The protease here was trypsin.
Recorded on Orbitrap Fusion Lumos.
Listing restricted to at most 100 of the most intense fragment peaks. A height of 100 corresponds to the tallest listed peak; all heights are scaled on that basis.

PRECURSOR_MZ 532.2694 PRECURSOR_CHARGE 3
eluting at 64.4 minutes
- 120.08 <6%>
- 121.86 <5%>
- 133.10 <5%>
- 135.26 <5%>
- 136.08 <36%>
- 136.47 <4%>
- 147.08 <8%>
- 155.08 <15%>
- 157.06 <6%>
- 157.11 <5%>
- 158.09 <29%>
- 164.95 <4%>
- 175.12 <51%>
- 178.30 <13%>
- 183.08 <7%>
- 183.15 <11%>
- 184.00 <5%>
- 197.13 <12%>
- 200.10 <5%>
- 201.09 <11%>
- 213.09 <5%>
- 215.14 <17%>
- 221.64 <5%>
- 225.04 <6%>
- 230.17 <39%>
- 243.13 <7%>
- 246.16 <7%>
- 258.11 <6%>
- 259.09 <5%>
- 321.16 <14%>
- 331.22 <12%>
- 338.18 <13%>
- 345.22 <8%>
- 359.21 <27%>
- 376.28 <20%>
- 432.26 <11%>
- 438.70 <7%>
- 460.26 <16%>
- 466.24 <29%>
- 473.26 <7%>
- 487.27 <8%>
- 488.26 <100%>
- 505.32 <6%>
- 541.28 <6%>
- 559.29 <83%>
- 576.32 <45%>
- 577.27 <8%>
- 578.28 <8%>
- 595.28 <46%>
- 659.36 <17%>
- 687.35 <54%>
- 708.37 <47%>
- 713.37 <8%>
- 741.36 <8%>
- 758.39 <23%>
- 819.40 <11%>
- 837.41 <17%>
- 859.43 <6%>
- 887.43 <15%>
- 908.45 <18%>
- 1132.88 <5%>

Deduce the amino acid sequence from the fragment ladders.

Precursor m/z = 532.2694, charge = 3+, neutral mass = 1593.786 Da.

We read the y series from the C-terminus, starting from water plus a proton (19.018):
y1 175.12: +156.10 = R
y2 338.18: +163.06 = Y
y3 466.24: +128.06 = Q
y4 595.28: +129.04 = E
y5 708.37: +113.09 = L/I
y6 837.41: +129.04 = E
y7 908.45: +71.04 = A
Going from the last y ion to the whole peptide (MH+): 686.34 = an unresolved gap

Beginning at a proton (1.007), read the b ions from the N-terminus:
b1 359.21: +358.20 = E with the terminal +229.16
b2 488.26: +129.05 = E
b3 559.29: +71.03 = A
b4 687.35: +128.06 = Q
b5 758.39: +71.04 = A
b6 887.43: +129.04 = E

The matching peptide is (tmt)-EEAQAEIEQYR; 1593.784 Da is its calculated mass. These steps cannot tell L from I.

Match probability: 0.99
Assignments:
488.26 → b2
559.29 → b3
687.35 → b4
175.12 → y1
708.37 → y5
595.28 → y4
230.17 → cleaved tag
136.08 → imm(Y)
466.24 → y3
158.09 → y1-NH3
359.21 → b1
758.39 → b5
908.45 → y7
837.41 → y6
659.36 → a4
215.14 → int(EI-CO)
460.26 → a2
887.43 → b6
321.16 → y2-NH3
338.18 → y2
331.22 → a1
819.40 → y6-H2O
201.09 → int(EA)
741.36 → b5-NH3
577.27 → y4-H2O
183.08 → int(EA-H2O)
243.13 → int(EI)
859.43 → a6
541.28 → b3-H2O
258.11 → int(EQ)
200.10 → int(AQ)
157.11 → y1-H2O